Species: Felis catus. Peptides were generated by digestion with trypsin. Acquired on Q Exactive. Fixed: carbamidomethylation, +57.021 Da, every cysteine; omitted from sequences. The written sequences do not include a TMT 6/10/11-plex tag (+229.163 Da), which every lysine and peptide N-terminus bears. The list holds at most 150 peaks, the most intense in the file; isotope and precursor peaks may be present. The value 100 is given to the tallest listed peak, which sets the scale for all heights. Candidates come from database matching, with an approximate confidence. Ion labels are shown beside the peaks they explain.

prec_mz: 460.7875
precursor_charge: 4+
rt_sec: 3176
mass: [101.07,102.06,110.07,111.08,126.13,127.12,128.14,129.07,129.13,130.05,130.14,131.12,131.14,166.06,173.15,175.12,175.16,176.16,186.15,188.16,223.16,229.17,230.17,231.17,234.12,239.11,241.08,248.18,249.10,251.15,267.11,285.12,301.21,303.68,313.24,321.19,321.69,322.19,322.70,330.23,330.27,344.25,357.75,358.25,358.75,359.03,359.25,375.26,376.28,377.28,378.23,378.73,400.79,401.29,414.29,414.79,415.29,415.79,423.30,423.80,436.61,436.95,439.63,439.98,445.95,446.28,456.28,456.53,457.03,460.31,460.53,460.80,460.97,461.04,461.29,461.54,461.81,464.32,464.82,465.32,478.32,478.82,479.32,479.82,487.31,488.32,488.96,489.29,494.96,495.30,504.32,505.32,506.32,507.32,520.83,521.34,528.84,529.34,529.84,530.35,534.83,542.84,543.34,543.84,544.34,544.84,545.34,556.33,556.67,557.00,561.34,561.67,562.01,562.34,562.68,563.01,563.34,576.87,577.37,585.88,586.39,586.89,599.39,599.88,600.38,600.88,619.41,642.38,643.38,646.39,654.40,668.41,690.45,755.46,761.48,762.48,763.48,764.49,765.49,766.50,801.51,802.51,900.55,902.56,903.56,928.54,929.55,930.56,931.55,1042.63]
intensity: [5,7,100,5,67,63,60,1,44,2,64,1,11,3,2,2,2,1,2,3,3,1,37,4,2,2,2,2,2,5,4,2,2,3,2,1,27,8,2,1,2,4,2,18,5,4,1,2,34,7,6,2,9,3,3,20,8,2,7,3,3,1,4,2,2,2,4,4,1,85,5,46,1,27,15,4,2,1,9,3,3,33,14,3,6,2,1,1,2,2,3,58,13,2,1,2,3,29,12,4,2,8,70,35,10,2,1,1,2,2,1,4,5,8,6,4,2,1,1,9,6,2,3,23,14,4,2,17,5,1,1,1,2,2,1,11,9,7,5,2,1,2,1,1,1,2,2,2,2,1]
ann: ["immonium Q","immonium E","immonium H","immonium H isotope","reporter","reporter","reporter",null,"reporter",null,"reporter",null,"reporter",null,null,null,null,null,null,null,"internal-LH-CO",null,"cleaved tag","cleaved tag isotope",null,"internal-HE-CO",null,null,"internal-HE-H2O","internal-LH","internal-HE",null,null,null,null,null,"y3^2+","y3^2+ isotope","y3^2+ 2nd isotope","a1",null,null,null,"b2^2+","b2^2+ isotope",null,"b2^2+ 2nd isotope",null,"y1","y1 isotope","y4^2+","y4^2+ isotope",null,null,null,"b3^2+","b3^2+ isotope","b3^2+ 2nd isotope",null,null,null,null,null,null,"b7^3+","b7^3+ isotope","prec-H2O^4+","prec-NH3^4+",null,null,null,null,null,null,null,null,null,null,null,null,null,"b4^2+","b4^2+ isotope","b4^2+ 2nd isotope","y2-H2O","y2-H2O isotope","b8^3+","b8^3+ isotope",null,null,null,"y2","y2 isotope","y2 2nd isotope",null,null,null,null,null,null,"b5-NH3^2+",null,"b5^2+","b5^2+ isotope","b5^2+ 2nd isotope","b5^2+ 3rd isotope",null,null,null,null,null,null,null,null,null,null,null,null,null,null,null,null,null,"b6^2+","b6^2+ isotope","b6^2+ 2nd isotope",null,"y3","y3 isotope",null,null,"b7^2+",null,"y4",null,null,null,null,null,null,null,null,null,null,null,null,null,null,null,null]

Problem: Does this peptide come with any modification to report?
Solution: No, there is none to report.

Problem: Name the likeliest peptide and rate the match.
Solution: QKLQELHEK
Match probability: 99%

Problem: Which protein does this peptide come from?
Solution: Apolipoprotein A-I (APOA1, A0ABI7YH13), residues 205 to 213.

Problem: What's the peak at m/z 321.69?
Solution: The peak at m/z 321.69 comes from y3^2+, that is, the last 3 residues (HEK), charge 2+.